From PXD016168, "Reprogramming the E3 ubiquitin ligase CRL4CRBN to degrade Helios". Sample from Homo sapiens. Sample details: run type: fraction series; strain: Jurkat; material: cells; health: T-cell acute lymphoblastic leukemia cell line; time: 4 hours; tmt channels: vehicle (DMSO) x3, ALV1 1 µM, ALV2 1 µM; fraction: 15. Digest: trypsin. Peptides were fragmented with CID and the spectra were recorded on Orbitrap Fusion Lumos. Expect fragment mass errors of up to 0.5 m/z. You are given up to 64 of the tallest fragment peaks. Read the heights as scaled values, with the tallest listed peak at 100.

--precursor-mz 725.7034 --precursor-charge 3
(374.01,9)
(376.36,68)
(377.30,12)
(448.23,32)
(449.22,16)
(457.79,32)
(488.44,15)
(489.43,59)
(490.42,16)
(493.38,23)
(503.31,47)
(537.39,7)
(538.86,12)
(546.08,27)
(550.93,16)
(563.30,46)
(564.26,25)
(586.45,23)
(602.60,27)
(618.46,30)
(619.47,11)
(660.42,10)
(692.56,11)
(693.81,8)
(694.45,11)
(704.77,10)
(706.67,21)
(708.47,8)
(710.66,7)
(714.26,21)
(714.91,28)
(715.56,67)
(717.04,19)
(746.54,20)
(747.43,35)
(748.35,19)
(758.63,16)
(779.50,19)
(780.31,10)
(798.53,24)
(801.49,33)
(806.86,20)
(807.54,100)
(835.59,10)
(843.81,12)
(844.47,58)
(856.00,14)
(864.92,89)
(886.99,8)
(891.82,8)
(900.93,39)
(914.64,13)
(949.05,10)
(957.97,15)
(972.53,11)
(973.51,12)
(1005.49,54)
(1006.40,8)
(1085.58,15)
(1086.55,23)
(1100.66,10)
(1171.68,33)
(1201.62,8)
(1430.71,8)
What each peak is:
mz,ion
376.36,y1+
489.43,y2+
618.46,y3+
746.54,y4+
374.01,y4++
488.44,y6++
546.08,y7++
602.60,y8++
714.91,y10++
758.63,y11++
806.86,y12++
864.92,y13++
957.97,y14++
448.23,b3+
563.30,b4+
660.42,b5+
747.43,b6+
844.47,b7+
972.53,b8+
1085.58,b9+
779.50,b13++
843.81,b14++
377.30,y1+ iso1
490.42,y2+ iso1
619.47,y3+ iso1
748.35,b6+ iso1
Top hit: NFWDPSPQLDTQQEIK(tmt) (prob. 99%)
PTMs: a TMT 6/10/11-plex tag on K16
Elemental formula: C95[13C]4H148N23[15N]O31
Share of listed intensity explained: 47%
Bond coverage: 13 of 15
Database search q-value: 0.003
Source protein: WD repeat-containing protein 41 (WDR41, Q9HAD4)
Taxon: Homo sapiens
Precursor neutral mass: 2174.088 Da
Order not fixed by the main ion series: N1-F2, T11-Q12